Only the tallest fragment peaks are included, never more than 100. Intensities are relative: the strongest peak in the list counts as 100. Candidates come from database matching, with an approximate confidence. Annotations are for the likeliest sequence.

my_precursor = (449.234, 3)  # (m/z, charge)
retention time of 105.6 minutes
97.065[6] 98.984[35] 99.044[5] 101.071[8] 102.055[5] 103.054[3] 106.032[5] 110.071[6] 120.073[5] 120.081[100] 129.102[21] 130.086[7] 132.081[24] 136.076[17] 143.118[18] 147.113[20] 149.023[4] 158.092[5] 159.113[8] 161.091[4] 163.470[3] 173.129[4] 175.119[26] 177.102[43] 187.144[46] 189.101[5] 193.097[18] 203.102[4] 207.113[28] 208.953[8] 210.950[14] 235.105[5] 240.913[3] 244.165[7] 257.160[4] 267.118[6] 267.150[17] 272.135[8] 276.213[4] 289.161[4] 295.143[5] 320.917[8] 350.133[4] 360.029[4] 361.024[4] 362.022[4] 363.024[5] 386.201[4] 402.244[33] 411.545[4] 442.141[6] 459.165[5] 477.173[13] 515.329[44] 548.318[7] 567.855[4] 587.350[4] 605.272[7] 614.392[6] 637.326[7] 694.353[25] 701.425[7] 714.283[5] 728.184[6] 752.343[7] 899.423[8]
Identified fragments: y1+ (175.119), y2+ (289.161), y3+ (402.244), y4+ (515.329), y5+ (614.392), y6+ (701.425), b4+ (477.173), y1-NH3+ (158.092), y2-NH3+ (272.135), b4-H2O+ (459.165), b7-H2O+ (714.283), a1+ (101.071)
Proposed peptide: QC[+57.0215]STPASVIINR, 0.99
Elemental formula: C55H96N18O19S
Theoretical neutral mass: 1344.6820 Da
Share of listed intensity explained: 20%
Bond coverage: 7 of 11
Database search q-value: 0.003
Species: Helicobacter pylori
Observed mass: 1344.680 Da
Residues the ladder does not order: Q1-T4, P5-A6

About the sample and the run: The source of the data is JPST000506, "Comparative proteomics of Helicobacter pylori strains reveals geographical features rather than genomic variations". The sample: organism: Helicobacter pylori. The sample was digested using trypsin.